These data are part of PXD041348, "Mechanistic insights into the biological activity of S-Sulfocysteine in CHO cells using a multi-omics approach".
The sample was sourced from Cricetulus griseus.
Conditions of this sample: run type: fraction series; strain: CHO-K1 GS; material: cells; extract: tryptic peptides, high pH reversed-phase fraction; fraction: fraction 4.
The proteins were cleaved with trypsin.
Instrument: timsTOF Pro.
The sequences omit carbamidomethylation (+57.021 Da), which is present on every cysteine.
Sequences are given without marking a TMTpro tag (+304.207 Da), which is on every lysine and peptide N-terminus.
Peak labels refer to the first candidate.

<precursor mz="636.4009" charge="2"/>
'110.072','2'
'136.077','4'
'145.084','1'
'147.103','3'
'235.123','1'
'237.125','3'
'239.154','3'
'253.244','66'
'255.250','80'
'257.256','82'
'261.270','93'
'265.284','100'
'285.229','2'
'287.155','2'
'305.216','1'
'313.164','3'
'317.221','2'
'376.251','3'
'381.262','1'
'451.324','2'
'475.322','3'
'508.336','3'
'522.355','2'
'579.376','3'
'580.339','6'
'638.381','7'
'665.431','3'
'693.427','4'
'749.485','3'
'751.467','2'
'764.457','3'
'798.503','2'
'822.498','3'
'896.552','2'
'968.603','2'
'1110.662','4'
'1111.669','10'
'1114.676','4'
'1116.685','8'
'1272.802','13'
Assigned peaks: whole tag = 305.216, b1 = 376.251, y1 = 451.324, y2 = 508.336, y3 = 579.376, b3 = 580.339, a4 = 665.431, b4 = 693.427, y5 = 749.485, b5 = 764.457, y6 = 896.552
Match: AFGLAGK (90%)
Modifications: only the fixed ones | Calculated mass: 1270.7895 Da | Share of listed intensity explained: 6% | Bond coverage: 6 of 6 | Neutral mass: 1270.787 Da | Order not shown by the fragments: none